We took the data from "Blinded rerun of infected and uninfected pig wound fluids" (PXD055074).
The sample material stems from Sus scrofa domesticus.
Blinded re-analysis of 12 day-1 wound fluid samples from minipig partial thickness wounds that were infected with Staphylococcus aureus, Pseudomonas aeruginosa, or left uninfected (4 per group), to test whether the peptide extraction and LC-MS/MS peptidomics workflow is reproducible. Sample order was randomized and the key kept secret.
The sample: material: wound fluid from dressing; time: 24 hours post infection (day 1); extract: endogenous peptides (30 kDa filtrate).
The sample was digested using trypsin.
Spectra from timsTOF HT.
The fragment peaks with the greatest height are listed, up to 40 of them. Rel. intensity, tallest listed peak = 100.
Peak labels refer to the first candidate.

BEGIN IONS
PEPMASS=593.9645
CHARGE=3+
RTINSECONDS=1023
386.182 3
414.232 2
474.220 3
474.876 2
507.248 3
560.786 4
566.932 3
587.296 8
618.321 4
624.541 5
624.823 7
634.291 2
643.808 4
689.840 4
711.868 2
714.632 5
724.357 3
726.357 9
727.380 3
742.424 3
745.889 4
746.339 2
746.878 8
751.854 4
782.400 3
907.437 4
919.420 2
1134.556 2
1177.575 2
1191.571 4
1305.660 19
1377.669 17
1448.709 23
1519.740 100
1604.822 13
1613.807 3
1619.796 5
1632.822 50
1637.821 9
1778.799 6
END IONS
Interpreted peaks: b4 (386.182); b13-18^2 (587.296); b14^2 (624.823); y16^2 (726.357); b8 (727.380); b17-17^2 (751.854); y10-18 (907.437); y15-17 (1377.669); b16 (1448.709); b17 (1519.740); a18 (1604.822); y17-18 (1619.796); b18 (1632.822); y17 (1637.821)
Proposed peptides:
- AAWGKVGGQAGAHGAEALE | 40%
- something else | 60%